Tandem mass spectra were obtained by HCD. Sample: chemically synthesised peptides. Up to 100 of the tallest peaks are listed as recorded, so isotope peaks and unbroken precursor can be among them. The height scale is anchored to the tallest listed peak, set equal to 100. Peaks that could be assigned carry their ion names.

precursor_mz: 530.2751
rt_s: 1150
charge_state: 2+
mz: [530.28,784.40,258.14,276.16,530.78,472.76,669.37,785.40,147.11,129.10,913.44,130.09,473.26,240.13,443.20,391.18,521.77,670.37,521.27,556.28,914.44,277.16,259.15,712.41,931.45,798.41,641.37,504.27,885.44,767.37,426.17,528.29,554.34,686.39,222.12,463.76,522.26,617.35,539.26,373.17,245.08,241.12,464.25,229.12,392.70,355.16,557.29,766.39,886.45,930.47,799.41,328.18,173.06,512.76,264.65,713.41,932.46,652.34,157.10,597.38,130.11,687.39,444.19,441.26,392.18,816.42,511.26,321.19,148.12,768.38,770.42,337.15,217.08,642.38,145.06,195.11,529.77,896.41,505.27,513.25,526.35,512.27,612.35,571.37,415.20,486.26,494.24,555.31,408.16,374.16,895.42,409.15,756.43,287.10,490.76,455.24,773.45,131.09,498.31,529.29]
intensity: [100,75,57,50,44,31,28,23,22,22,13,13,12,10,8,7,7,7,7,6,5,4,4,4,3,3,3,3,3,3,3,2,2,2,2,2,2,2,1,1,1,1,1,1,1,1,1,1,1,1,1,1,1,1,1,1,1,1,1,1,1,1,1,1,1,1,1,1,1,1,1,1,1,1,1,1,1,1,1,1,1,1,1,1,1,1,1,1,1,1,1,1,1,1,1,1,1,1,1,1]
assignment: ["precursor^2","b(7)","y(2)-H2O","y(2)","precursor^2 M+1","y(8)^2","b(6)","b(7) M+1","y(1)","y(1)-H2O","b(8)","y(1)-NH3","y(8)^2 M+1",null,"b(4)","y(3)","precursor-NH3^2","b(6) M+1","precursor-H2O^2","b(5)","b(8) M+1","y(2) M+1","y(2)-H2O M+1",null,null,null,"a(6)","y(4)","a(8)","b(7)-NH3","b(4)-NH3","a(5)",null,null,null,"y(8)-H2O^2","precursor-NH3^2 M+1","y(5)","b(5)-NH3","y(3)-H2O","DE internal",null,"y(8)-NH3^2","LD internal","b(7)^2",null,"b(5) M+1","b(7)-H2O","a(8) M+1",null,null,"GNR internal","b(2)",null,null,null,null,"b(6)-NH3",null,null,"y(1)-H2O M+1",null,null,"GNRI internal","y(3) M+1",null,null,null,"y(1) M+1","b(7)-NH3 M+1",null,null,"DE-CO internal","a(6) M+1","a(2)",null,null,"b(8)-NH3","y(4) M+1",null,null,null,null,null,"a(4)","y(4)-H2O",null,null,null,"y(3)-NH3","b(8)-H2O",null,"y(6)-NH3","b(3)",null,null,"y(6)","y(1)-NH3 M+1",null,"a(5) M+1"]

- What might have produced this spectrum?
  DGNRILDEK
Probability correct: 99%
Close rivals: none

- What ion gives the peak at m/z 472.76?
  That peak, m/z 472.76, is y(8)^2: the last 8 residues (GNRILDEK), charge 2+.

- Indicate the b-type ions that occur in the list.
  b2, b3, b4, b5, b6, b7 and b8.